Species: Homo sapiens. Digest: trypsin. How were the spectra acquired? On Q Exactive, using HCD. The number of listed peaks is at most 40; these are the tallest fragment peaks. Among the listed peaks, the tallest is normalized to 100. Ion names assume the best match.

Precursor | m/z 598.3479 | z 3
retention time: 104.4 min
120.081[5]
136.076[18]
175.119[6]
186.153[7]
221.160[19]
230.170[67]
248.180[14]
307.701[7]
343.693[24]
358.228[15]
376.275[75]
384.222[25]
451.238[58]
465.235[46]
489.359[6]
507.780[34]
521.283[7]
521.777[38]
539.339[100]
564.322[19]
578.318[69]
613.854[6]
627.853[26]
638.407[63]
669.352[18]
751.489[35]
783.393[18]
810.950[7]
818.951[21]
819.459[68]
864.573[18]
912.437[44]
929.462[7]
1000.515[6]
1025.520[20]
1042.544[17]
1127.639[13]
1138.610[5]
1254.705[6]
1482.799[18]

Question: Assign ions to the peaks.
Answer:
376.28 y1 +K[+229.1629]
539.34 y2 +Y
638.41 y3 +V
751.49 y4 +L
864.57 y5 +L
358.23 b1 +[+229.1629]-Q
343.69 b4++ +GRD
929.46 b6 +NE
465.24 b6++
1042.54 b7 +L
521.78 b7++
578.32 b8++ +L
1254.71 b9 +V
627.85 b9++
669.35 b4-NH3
783.39 b5-NH3
912.44 b6-NH3
1025.52 b7-NH3
1138.61 b8-NH3
136.08 Y immonium
230.17 intact tag

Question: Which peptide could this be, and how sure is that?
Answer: [+229.1629]-QGRDNELLVYK[+229.1629], probability 0.99

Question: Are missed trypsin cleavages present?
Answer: 1, located after R3.

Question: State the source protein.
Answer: Serum amyloid P-component (APCS, P02743), residues 74 to 84.

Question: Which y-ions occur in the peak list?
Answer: y1, y2, y3, y4 and y5.